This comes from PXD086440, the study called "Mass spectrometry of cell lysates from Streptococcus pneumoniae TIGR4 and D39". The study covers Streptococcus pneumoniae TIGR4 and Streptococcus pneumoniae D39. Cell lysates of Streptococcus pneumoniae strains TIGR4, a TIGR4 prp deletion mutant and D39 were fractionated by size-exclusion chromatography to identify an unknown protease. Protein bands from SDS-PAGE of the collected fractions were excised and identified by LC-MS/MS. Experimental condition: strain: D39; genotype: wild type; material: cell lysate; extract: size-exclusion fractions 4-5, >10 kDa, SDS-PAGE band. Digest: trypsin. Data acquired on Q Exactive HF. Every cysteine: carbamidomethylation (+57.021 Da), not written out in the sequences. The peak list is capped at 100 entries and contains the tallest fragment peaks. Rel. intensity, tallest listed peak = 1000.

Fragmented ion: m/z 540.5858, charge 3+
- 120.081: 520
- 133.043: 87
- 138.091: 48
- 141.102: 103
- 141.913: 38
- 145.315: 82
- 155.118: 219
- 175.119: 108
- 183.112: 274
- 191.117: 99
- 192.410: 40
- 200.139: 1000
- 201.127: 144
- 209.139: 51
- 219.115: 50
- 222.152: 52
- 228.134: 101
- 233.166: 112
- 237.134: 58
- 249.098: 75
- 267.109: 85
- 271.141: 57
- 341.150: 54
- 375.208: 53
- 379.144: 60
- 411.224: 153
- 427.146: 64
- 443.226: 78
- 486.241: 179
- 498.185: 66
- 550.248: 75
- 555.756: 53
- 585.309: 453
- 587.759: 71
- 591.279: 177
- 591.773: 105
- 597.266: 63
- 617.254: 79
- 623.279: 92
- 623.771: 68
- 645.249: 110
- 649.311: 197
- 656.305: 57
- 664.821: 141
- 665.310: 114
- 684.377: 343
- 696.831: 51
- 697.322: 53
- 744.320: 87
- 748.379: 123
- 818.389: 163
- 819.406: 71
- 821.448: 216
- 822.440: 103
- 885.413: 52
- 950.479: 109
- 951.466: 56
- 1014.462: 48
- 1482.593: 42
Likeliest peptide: NLFACEHVVNNM[+15.9949]R (confidence 99%)
PTMs: oxidation on M12; Elemental formula: C67H106N22O21S2; Calculated mass: 1618.7344 Da; Precursor mass error: +0.7 ppm; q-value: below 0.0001; From protein: Aldehyde-alcohol dehydrogenase (adhE, A0A0H2ZM56); Position in protein: 80-92; Protein's organism: Streptococcus pneumoniae; Observed mass: 1618.736 Da
Explained peaks: imm(F) 120.081 | imm(C(cam)) 133.043 | y1 175.119 | a2 200.139 | b2 228.134 | y4-17^2 267.109 | b3 375.208 | internal-FAC 379.144 | y7-64^2 411.224 | y7^2 443.226 | y4-64 486.241 | y4 550.248 | y5-64 585.309 | y9^2 587.759 | y10-64^2 591.279 | y10^2 623.279 | y5 649.311 | y6-64 684.377 | y6 748.379 | y8-64 950.479 | y8 1014.462